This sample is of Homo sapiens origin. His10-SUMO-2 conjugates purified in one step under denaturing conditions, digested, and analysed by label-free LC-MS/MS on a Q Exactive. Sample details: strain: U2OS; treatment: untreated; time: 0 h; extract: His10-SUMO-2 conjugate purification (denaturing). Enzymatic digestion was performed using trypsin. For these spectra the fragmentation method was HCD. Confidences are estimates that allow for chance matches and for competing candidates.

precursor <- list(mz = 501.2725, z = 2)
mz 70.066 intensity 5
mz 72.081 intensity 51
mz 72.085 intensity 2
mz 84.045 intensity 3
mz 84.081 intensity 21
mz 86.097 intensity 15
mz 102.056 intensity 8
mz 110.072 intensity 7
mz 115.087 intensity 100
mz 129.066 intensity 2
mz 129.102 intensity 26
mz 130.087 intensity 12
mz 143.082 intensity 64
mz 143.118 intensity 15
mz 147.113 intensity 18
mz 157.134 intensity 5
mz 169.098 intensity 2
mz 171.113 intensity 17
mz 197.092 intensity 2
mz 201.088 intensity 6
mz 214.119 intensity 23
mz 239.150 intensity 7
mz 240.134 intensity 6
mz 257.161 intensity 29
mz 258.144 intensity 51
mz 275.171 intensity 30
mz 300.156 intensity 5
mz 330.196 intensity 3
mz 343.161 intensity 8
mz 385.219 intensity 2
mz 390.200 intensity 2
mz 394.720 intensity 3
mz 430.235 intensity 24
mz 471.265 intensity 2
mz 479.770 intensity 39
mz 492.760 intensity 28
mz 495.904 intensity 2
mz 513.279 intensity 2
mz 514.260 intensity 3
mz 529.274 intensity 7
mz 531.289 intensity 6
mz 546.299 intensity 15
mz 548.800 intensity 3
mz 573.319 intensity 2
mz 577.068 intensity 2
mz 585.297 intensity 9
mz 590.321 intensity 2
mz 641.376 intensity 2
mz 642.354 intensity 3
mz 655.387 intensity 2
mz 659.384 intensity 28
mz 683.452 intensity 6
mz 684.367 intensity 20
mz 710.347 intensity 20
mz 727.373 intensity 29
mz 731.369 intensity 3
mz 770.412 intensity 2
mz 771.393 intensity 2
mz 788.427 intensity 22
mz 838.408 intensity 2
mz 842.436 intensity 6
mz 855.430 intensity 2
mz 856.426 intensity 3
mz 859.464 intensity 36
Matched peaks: 147.113 is y1, 275.171 is y2, 390.200 is y3, 546.299 is y4, 659.384 is y5, 330.196 is y5++, 788.427 is y6, 394.720 is y6++, 859.464 is y7, 430.235 is y7++, 143.082 is b1, 214.119 is b2, 343.161 is b3, 727.373 is b6, 855.430 is b7, 129.102 is y1-H2O, 130.087 is y1-NH3, 257.161 is y2-H2O, 258.144 is y2-NH3, 529.274 is y4-NH3, 641.376 is y5-H2O, 642.354 is y5-NH3, 770.412 is y6-H2O, 771.393 is y6-NH3, 842.436 is y7-NH3, 710.347 is b6-NH3, 838.408 is b7-NH3, 115.087 is a1, 492.760 is precursor-NH3++, 201.088 is int(AE), 385.219 is int(IRD), 513.279 is int(IRDQ), 514.260 is int(EIRD), 72.081 is imm V, 84.045 is imm E-H2O, 84.081 is imm K-NH3, 86.097 is imm L/I, 102.056 is imm E
Peptide call: [Carbamyl]-VAEIRDQK - 99%
Elemental formula: C41H72N14O15 | Calculated mass: 1000.5302 Da | Matched intensity: 80% | Bonds covered: 7 of 7 | Protein: Remodeling and spacing factor 1 (RSF1, Q96T23) | Taxon: Homo sapiens